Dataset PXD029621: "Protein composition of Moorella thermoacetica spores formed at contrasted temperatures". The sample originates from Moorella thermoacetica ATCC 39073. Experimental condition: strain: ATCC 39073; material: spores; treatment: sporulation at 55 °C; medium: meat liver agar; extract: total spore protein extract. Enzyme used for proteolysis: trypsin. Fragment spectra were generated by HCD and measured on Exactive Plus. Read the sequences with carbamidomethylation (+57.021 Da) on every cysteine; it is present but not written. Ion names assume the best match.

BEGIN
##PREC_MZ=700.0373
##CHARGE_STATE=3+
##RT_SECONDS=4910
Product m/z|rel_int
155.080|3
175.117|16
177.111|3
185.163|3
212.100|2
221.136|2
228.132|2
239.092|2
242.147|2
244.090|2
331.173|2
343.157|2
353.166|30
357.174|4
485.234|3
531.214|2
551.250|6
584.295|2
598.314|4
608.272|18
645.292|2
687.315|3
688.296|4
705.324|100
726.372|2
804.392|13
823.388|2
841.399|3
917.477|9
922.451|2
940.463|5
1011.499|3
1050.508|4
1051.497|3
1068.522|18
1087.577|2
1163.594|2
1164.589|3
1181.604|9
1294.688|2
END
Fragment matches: int PG 155.080 | y1 175.117 | int PGG 212.100 | b3 228.132 | int QL 242.147 | int QD 244.090 | int QDV 343.157 | y7++ 353.166 | b4 357.174 | b5 485.234 | int PGGFGD 531.214 | y5 551.250 | b6 598.314 | y6 608.272 | y7-H2O 687.315 | y7-NH3 688.296 | y7 705.324 | b7 726.372 | y8 804.392 | b8-H2O 823.388 | b8 841.399 | y9 917.477 | b9-H2O 922.451 | b9 940.463 | b10 1011.499 | b11-H2O 1050.508 | b11-NH3 1051.497 | b11 1068.522 | y11 1087.577 | b12-H2O 1163.594 | b12-NH3 1164.589 | b12 1181.604 | b13 1294.688
Shortlist:
1. GGLEQLQDVAGILVPGGFGDR [99%]
Modifications: none | Calculated mass: 2097.0855 Da | Precursor mass error: +2.2 ppm | Share of listed intensity explained: 94% | Cleavages seen: 15 of 20 | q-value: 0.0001 | Residues whose order the peaks leave open: G1-L3, G17-D20